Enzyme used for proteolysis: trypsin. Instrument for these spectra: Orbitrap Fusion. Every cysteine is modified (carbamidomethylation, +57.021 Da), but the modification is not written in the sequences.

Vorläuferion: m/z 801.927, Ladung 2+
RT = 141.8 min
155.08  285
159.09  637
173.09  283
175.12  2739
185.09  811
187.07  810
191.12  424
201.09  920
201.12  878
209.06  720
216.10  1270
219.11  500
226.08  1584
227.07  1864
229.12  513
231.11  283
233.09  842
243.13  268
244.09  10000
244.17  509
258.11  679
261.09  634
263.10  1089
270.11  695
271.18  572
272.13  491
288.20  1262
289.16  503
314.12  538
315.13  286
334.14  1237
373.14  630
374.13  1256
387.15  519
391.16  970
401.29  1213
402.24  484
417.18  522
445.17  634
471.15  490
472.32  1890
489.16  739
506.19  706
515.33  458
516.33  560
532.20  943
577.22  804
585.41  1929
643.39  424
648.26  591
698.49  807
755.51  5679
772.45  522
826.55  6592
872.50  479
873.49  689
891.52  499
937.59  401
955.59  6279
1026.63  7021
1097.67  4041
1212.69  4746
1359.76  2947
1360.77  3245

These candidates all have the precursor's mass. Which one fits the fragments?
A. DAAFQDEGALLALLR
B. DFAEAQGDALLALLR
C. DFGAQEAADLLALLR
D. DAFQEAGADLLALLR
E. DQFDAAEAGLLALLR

Result: E, DQFDAAEAGLLALLR.

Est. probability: 99%
Peak labels: 173.09 = int. AE-CO | 175.12 = y1 | 187.07 = int. DA | 201.09 = int. AE | 216.10 = a2 | 226.08 = b2-H2O | 227.07 = b2-NH3 | 244.09 = b2 | 258.11 = int. DAA | 263.10 = int. FD | 271.18 = y2-NH3 | 288.20 = y2 | 334.14 = int. FDA | 374.13 = b3-NH3 | 387.15 = int. DAAE | 391.16 = b3 | 401.29 = y3 | 472.32 = y4 | 489.16 = b4-NH3 | 506.19 = b4 | 577.22 = b5 | 585.41 = y5 | 648.26 = b6 | 698.49 = y6 | 755.51 = y7 | 826.55 = y8 | 937.59 = y9-H2O | 955.59 = y9 | 1026.63 = y10 | 1097.67 = y11 | 1212.69 = y12 | 1359.76 = y13 | 1360.77 = y13 M+1